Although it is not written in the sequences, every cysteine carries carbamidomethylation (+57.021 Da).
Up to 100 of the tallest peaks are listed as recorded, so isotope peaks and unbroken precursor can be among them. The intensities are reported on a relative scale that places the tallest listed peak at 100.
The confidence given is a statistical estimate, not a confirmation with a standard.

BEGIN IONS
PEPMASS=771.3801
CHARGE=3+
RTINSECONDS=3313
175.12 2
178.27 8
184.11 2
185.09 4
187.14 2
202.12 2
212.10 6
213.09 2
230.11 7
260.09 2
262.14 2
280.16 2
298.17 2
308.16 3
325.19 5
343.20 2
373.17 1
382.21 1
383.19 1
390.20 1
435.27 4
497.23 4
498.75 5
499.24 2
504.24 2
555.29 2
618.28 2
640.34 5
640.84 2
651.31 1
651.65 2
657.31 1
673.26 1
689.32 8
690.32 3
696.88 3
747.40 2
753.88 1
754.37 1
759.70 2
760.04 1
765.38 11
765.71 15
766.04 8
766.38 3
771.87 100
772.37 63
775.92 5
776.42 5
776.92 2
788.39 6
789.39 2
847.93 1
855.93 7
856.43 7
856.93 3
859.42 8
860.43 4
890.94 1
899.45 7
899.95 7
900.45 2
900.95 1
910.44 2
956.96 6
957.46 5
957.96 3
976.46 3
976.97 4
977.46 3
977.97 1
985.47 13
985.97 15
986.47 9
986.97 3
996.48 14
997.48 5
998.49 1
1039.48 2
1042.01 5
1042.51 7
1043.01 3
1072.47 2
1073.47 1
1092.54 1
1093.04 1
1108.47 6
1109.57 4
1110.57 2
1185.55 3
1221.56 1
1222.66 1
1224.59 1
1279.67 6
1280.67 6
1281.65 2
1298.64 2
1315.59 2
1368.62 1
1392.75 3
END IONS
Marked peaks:
a2 202.12
b2-H2O 212.10
b2-NH3 213.09
b2 230.11
int. GN(deam)S 260.09
y2 262.14
b3-H2O 325.19
b3 343.20
y3-NH3 373.17
b4-H2O 382.21
b4-NH3 383.19
y3 390.20
int. LIHA 435.27
b5-H2O 497.23
y9++ 498.75
y9++ isotope 499.24
y4 504.24
y10++ 555.29
y5 618.28
y12++ 640.34
y12++ isotope 640.84
y19+++ 657.31
y6 689.32
y6 isotope 690.32
y13++ 696.88
y14++ 747.40
b15-H2O++ 753.88
b15-NH3++ 754.37
precursor-H2O+++ 765.38
precursor-H2O+++ isotope 765.71
precursor-H2O+++ 2nd isotope 766.04
precursor-H2O+++ 3rd isotope 766.38
y15++ 775.92
y15++ isotope 776.42
y15++ 2nd isotope 776.92
y7 788.39
y7 isotope 789.39
b17++ 847.93
y16++ 855.93
y16++ isotope 856.43
y16++ 2nd isotope 856.93
y8 859.42
y8 isotope 860.43
y17-NH3++ 890.94
y17++ 899.45
y17++ isotope 899.95
y17++ 2nd isotope 900.45
y17++ 3rd isotope 900.95
y18++ 956.96
y18++ isotope 957.46
y18++ 2nd isotope 957.96
y19-H2O++ 976.46
y19-NH3++ 976.97
y19-NH3++ isotope 977.46
y19-NH3++ 2nd isotope 977.97
y19++ 985.47
y19++ isotope 985.97
y19++ 2nd isotope 986.47
y19++ 3rd isotope 986.97
y9 996.48
y9 isotope 997.48
y9 2nd isotope 998.49
y20++ 1042.01
y20++ isotope 1042.51
y20++ 2nd isotope 1043.01
b11-H2O 1072.47
b11-H2O isotope 1073.47
y21++ 1092.54
y21++ isotope 1093.04
y10 1109.57
y10 isotope 1110.57
b12-H2O 1185.55
y12 1279.67
y12 isotope 1280.67
b13-H2O 1298.64
y13 1392.75
Putative peptide: QTIGN(deam)SCGTIGLIHAVANNQDK (99%)
Modifications: deamidation on N5
Chemical formula: C95H158N30O35S
Calculated monoisotopic mass: 2311.1227 Da
Share of listed intensity explained: 60%

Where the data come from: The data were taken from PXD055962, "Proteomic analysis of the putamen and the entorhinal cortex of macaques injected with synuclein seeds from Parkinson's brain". Experimental condition: organism: Papio (baboon). The digest was prepared with trypsin. Peptides were fragmented with HCD and the spectra were recorded on Orbitrap Fusion Lumos.